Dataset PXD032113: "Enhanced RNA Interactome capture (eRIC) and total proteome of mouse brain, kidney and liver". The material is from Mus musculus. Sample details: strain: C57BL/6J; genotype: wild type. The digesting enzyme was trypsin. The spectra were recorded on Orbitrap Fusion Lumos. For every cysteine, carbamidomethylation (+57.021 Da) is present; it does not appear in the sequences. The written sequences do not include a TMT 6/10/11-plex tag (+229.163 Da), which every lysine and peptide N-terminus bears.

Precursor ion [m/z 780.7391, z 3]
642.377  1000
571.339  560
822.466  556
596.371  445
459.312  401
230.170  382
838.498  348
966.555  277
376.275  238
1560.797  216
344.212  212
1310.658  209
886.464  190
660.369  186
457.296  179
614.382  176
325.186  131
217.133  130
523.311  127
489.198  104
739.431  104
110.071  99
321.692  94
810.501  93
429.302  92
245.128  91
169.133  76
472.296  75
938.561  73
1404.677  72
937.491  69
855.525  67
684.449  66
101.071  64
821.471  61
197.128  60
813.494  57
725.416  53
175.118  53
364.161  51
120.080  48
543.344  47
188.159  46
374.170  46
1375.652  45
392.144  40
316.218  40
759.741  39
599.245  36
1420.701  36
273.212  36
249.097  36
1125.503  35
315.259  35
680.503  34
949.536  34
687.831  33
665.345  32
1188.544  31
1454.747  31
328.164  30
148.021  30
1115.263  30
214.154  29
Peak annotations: 376.275: y_1 | 523.311: y_2 | 660.369: y_3 | 886.464: y_5 | 687.831: y_9++ | 344.212: b_1 | 457.296: b_2 | 571.339: b_3 | 642.377: b_4 | 739.431: b_5 | 838.498: b_6 | 966.555: b_7 | 1454.747: b_11 | 459.312: y_2-CH4SO | 596.371: y_3-CH4SO | 725.416: y_4-CH4SO | 822.466: y_5-CH4SO | 937.491: y_6-CH4SO | 1310.658: y_9-CH4SO | 821.471: b_6-NH3 | 949.536: b_7-NH3 | 316.218: a_1 | 429.302: a_2 | 543.344: a_3 | 614.382: a_4 | 810.501: a_6 | 938.561: a_7 | 169.133: int(PV-CO) | 197.128: int(PV) | 217.133: int(PF-CO) | 245.128: int(PF) | 325.186: int(PVQ) | 364.161: int(PEH) | 374.170: int(PFE) | 392.144: int(FED) | 489.198: int(PFED) | 101.071: imm Q | 110.071: imm H | 120.080: imm F | 230.170: intact tag
Call: NLNAPVQPFEDPEHM(ox)K, probability 0.99
Mods: oxidation on M15 | Monoisotopic mass: 2339.1986 Da | Share of listed intensity explained: 85% | Bond coverage: 11 of 15 | Source protein: Prolow-density lipoprotein receptor-related protein 1 (Lrp1, Q91ZX7) | Residues: 2220-2235 | Protein's organism: Mus musculus | Neutral mass: 2339.195 Da | Residues the ladder does not order: P8-D11, P12-E13